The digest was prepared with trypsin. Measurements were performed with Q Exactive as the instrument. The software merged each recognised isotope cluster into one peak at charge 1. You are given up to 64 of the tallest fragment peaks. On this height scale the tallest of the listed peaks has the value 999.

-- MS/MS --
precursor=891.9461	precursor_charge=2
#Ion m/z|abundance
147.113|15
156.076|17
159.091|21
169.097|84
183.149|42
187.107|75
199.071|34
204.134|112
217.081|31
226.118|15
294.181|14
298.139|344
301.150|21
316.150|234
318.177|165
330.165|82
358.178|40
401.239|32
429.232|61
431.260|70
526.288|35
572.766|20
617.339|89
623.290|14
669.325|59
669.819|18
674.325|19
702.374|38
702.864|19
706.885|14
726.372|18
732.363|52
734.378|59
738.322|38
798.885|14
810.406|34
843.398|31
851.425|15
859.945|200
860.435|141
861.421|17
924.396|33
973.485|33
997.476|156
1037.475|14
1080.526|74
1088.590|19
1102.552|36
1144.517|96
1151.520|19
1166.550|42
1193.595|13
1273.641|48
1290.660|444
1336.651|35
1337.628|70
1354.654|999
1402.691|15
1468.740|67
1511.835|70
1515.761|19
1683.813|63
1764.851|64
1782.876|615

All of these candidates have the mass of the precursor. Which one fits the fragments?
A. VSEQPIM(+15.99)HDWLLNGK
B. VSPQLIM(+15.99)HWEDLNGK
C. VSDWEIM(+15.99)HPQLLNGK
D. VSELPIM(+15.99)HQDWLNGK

Candidate D: VSELPIM(+15.99)HQDWLNGK.

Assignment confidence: 99%
Interpreted peaks:
  147.113 y1
  159.091 immonium W
  169.097 b2-18
  187.107 b2
  199.071 int(SE-18)
  204.134 y2
  217.081 int(SE)
  298.139 b3-18
  301.150 y3-17
  316.150 b3
  318.177 y3
  330.165 int(SEL)
  358.178 int(PIM(+15.99))
  401.239 a4
  429.232 b4
  431.260 y4
  526.288 b5
  572.766 y9^2+
  617.339 y5
  669.325 y11-17^2+
  702.374 y12-64^2+
  732.363 y6
  734.378 y12^2+
  738.322 int(PIM(+15.99)HQD)
  798.885 y13^2+
  843.398 y7-17
  859.945 prec-64^2+
  860.435 y7
  997.476 y8
  1080.526 y9-64
  1102.552 b10-64
  1144.517 y9
  1166.550 b10
  1290.660 y11-64
  1336.651 y11-18
  1337.628 y11-17
  1354.654 y11
  1515.761 b13-64
  1683.813 y14
  1782.876 prec